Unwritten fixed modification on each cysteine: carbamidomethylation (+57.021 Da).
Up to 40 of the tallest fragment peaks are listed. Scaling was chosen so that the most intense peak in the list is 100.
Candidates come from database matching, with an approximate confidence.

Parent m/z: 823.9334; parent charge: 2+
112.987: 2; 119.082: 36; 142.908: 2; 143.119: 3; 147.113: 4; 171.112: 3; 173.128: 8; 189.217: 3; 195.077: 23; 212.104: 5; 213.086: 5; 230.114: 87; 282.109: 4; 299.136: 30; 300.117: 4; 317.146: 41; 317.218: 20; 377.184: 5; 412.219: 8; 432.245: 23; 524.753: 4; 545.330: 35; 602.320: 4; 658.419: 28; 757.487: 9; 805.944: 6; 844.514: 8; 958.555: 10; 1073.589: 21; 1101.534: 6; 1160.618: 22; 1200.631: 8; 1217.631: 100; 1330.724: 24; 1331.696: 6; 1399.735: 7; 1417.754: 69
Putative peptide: TQSLGSN(+0.98)NSVILDGLK
Assignment confidence: 0.95
Chemical formula: C69H119N19O27
Calculated monoisotopic mass: 1645.8523 Da
Precursor mass error: -0.0 ppm
Matched intensity: 83%
Bonds covered: 13 of 15
From protein: Storkhead-box protein 1 (STOX1, Q6ZVD7)
Position in protein: 942-957
Taxon: Homo sapiens
Observed mass: 1645.852 Da
Ions assigned:
- 147.113: y1
- 317.218: y3
- 432.245: y4
- 545.330: y5
- 658.419: y6
- 757.487: y7
- 844.514: y8
- 958.555: y9
- 1073.589: y10
- 1160.618: y11
- 1217.631: y12
- 1330.724: y13
- 1417.754: y14
- 230.114: b2
- 317.146: b3
- 1399.735: y14-H2O
- 212.104: b2-H2O
- 213.086: b2-NH3
- 299.136: b3-H2O
- 300.117: b3-NH3
- 412.219: b4-H2O
- 143.119: int(LG-CO)
- 171.112: int(LG)

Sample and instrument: Species: Homo sapiens. Protease for the digest: trypsin. Ions fragmented via HCD.